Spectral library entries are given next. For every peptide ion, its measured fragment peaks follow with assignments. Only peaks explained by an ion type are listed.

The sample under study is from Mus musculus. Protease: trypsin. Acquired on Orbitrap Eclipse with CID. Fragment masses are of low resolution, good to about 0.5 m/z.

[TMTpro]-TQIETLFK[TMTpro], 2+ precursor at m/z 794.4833
406.33 248 b1
451.43 851 y1
534.53 297 b2
598.69 799 y2
647.54 391 b3
711.68 492 y3
776.48 715 b4
785.70 999 p-18^2
812.72 542 y4
859.68 131 b5-18
877.70 329 b5
941.54 844 y5
942.50 139 y5+i
972.62 292 b6-18
990.72 855 b6
1054.71 352 y6
1137.78 815 b7
1182.95 444 y7
P(correct): 99%